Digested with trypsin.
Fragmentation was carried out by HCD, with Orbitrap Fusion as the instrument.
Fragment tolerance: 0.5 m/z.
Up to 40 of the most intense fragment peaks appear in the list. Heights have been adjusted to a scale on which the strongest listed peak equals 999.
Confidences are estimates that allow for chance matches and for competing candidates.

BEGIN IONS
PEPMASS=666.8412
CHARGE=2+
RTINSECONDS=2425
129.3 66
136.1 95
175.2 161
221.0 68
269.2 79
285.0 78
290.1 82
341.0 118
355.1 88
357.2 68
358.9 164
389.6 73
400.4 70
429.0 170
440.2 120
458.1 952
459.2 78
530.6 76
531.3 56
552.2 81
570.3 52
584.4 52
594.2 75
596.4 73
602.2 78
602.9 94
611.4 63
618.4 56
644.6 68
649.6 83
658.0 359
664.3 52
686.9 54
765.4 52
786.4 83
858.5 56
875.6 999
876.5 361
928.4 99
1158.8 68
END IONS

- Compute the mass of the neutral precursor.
  Neutral mass = 2 × (m/z − 1.00728) = 1331.668 Da.

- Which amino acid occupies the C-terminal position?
  Arginine, written R.

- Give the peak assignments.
  m/z 175.2: y1
m/z 341.0: y5++
m/z 389.6: y6++
m/z 875.6: y7
m/z 458.1: b4
m/z 765.4: b7
m/z 928.4: b8
m/z 1158.8: b10
m/z 664.3: y5-NH3
m/z 858.5: y7-NH3
m/z 269.2: b2-NH3
m/z 440.2: b4-H2O
m/z 658.0: p-H2O++
m/z 136.1: imm Y
m/z 459.2: b4 iso1
m/z 876.5: y7 iso1

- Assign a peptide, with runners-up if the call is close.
    ERGDPPIYVMR, 0.99

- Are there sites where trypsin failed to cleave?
  1; cleavage was missed after R2.